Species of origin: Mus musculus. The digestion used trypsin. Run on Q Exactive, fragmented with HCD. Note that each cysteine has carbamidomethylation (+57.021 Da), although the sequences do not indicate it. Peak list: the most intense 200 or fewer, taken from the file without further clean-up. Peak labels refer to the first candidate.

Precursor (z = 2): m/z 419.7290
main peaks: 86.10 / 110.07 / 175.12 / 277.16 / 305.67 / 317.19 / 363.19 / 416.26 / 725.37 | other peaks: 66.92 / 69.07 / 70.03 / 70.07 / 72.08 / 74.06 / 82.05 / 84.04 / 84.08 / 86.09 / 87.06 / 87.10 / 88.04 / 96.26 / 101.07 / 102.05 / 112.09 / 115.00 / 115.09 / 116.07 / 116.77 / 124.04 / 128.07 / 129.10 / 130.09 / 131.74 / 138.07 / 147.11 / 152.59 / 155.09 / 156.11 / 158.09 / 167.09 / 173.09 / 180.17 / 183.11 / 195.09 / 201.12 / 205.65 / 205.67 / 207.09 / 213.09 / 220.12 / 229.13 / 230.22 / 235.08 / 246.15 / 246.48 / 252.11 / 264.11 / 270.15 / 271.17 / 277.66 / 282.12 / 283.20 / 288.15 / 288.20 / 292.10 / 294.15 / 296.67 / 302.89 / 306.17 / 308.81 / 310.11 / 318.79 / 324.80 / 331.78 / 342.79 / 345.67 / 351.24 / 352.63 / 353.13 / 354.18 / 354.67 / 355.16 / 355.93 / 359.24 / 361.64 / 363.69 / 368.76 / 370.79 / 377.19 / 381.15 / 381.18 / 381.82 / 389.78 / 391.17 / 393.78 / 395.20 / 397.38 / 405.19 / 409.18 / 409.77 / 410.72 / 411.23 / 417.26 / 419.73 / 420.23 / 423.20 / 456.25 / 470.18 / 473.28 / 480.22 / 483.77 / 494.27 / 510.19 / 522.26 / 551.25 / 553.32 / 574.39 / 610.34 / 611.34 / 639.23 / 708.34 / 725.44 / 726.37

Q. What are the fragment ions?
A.
- y(1), 175.12
- y(2), 246.15
- y(3), 317.19
- y(4), 416.26
- y(5), 553.32
- y(5)^2, 277.16
- y(6), 610.34
- y(6)^2, 305.67
- y(7), 725.37
- y(7)^2, 363.19
- b(4), 423.20
- b(5), 522.26
- y(1)-NH3, 158.09
- y(2)-NH3, 229.13
- y(7)-NH3, 708.34
- y(7)-NH3^2, 354.67
- b(4)-H2O, 405.19
- a(2), 201.12
- a(4), 395.20
- a(5), 494.27
- p-H2O^2, 410.72
- p^2, 419.73
- int(GH-CO), 167.09
- int(GH), 195.09
- int(GHV), 294.15
- int(N[+0.9840]GH), 310.11
- int(N[+0.9840]GHV), 409.18
- imm V, 72.08
- imm L/I, 86.10
- imm H, 110.07
- imm R-NH3, 112.09
- imm L/I isotope, 87.10
- y(5)^2 isotope, 277.66
- y(6)^2 isotope, 306.17
- y(7)^2 isotope, 363.69
- p-H2O^2 isotope, 411.23
- y(4) isotope, 417.26
- p^2 isotope, 420.23
- y(6) isotope, 611.34
- y(7) isotope, 726.37

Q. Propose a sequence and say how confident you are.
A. IN[+0.9840]GHVAAR (very high)

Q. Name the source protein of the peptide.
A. Branched-chain alpha-ketoacid dehydrogenase kinase (Bckdk, O55028), residues 254 to 261.

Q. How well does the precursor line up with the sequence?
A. By calculation the m/z is 419.7301, which means an error of -2.7 ppm.

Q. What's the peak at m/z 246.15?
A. Ion y(2) is the peak at m/z 246.15: the last 2 residues (AR), charge 1+.

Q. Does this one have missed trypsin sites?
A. It has none.